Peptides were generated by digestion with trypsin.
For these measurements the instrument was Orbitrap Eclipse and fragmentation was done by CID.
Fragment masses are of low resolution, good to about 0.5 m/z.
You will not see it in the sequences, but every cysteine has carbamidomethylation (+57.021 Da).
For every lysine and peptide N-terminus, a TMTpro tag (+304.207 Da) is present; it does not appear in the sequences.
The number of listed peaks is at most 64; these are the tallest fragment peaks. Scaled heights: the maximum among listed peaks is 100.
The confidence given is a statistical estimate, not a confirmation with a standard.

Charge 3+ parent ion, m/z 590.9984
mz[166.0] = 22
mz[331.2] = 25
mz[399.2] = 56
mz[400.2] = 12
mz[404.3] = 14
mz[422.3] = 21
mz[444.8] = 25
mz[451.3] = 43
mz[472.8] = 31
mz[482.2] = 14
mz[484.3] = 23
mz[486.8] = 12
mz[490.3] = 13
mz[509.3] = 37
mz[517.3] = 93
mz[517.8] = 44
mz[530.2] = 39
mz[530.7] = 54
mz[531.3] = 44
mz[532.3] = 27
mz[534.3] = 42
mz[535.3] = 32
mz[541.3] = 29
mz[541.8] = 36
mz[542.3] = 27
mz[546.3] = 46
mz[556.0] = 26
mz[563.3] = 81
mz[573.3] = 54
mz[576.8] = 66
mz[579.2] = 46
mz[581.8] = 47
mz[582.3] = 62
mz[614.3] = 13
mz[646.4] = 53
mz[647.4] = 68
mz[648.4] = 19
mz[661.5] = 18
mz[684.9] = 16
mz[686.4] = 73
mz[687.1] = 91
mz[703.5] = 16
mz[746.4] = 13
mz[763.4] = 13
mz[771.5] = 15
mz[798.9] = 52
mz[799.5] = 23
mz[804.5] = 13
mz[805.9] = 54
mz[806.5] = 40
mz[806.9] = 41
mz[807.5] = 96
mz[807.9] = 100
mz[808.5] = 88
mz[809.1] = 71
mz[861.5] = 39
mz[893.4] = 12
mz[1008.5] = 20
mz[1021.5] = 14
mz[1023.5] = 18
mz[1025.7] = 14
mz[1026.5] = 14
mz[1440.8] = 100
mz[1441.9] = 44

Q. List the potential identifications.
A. VLEGTGFVFADRR (99%)

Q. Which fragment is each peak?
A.
* 331.2 = y2
* 404.3 = b1
* 422.3 = b6-H2O^2+
* 484.3 = y8^2+
* 517.3 = y4 or b2
* 563.3 = y10^2+
* 646.4 = b3
* 703.5 = b4
* 746.4 = y6-NH3
* 763.4 = y6
* 798.9 = b12^2+
* 804.5 = b5
* 861.5 = b6
* 1008.5 = b7
* 1440.8 = b11
* 1441.9 = b11 13C

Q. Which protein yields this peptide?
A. Putative serine protease (KY5_4342, A0A291QC37), residues 219 to 231.